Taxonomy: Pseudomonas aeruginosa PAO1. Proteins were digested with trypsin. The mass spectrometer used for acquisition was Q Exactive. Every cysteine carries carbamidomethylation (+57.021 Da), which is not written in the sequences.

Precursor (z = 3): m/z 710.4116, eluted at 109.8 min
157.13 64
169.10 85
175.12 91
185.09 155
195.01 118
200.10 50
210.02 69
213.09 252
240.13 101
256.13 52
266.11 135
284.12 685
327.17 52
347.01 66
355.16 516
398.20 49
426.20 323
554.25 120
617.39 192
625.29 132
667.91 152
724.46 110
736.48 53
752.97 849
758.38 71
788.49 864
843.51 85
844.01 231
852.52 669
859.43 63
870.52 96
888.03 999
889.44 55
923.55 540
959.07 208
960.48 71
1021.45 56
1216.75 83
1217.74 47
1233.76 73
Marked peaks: 169.10 [int PA]; 175.12 [y1]; 185.09 [a2]; 200.10 [int AQ]; 213.09 [b2]; 240.13 [int PAA]; 256.13 [a3]; 266.11 [b3-H2O]; 284.12 [b3]; 327.17 [a4]; 355.16 [b4]; 398.20 [a5]; 426.20 [b5]; 554.25 [b6]; 617.39 [y11^2]; 625.29 [b7]; 667.91 [y12^2]; 724.46 [y13^2]; 736.48 [y6-NH3]; 752.97 [y14^2]; 788.49 [y15^2]; 843.51 [y16-H2O^2]; 844.01 [y16-NH3^2]; 852.52 [y16^2]; 888.03 [y17^2]; 923.55 [y18^2]; 959.07 [y19^2]; 1216.75 [y11-NH3]
Candidate sequences: {"DPAAAQAGITPAAQLPVLLRR": "99%"}
Calculated monoisotopic mass: 2128.2117 Da | Error: +0.6 ppm | Cleavages seen: 10 of 20 | Observed mass: 2128.213 Da